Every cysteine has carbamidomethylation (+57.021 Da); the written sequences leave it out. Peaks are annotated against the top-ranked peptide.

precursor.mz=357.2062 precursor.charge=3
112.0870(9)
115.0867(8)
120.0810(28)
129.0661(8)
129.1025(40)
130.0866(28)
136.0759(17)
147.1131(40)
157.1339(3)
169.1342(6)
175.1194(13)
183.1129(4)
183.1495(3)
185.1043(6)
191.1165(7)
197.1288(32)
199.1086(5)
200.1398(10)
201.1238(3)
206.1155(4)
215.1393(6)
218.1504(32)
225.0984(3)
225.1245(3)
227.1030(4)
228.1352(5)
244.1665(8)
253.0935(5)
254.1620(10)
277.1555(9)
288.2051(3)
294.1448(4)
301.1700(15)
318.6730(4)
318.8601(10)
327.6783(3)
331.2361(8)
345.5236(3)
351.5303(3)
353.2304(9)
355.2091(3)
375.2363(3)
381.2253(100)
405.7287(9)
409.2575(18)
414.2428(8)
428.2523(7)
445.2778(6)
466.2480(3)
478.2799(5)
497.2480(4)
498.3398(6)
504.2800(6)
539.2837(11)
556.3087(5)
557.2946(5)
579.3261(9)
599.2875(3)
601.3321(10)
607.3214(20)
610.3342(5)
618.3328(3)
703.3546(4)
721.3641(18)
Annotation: y1 +K (147.11) | y2 +A (218.15) | y3 +L (331.24) | y4 +N (445.28) | y7++ +RPE (414.24) | y1-H2O (129.10) | y1-NH3 (130.09) | y2-H2O (200.14) | y2-NH3 (201.12) | y4-NH3 (428.25) | y5-H2O (556.31) | y5-NH3 (557.29) | y6-NH3++ (327.68) | y7-NH3++ (405.73) | b2-H2O (225.12) | b3-H2O (381.23) | b3-H2O++ (191.12) | b4-H2O (478.28) | b5-H2O (607.32) | b6-H2O (721.36) | a2 (215.14) | precursor-NH3+++ (351.53) | internal PE-CO (199.11) | internal PE (227.10) | internal NL (228.14) | internal RP (254.16) | internal RPEN (497.25) | imm R-NH3 (112.09)
Peptide call: EIRPENLAK
Match probability: 99%
Elemental formula: C46H80N14O15 | Calculated monoisotopic mass: 1068.5928 Da | Explained intensity: 58% | Backbone bonds with an ion: 5 of 8 | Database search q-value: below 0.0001 | Protein match: Glutathione S-transferase 11 (100141444, B0LKP4) | Protein positions: 138-146 | Measured neutral mass: 1068.597 Da | Order not shown by the fragments: E1-I2, R3-E5

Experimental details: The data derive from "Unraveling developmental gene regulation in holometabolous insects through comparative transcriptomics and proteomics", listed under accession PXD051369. The specimen is from Bombyx mori. Conditions of this sample: material: whole animal; time: pupa, day 3 post-pupation; stage: pupa. Proteolysis: trypsin. The fragmentation method was HCD, and the measurements were made on Orbitrap Exploris 480.